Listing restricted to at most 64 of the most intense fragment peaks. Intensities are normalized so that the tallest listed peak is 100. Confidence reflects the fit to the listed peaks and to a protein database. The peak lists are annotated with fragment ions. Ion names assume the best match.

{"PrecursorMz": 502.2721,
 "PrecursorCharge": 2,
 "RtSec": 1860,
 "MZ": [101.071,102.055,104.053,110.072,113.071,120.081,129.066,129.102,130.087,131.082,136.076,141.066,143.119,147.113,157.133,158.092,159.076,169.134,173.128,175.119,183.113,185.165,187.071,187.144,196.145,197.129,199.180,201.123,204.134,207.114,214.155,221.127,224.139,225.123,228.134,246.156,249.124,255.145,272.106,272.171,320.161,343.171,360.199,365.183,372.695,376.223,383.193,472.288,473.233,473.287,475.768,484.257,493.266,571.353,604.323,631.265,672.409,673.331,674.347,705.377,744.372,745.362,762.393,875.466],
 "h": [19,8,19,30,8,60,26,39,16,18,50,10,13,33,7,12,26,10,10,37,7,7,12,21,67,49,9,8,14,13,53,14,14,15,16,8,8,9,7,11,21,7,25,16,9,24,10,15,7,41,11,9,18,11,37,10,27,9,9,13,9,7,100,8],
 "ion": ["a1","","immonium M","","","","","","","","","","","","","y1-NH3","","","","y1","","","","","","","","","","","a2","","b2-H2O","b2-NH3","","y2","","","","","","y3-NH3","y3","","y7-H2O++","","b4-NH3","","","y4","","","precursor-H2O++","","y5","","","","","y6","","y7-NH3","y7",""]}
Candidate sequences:
* QIGTMLNAR (0.99)
Mods: none; Monoisotopic mass: 1002.5280 Da; Mass error: +1.6 ppm; Backbone bonds with an ion: 7 of 8; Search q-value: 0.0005; Neutral mass: 1002.530 Da; Order not fixed by the main ion series: Q1-I2

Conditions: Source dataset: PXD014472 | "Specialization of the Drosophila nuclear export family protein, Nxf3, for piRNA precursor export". organism=Drosophila melanogaster. The sample: strain: w1118; material: ovary; genotype: wild type (control); time: 3-5 days old; treatment: Nxf3 immunoprecipitation; extract: anti-Nxf3 immunoprecipitate, on-bead trypsin digest. Digest: trypsin. Fragment spectra were generated by HCD and measured on Q Exactive HF.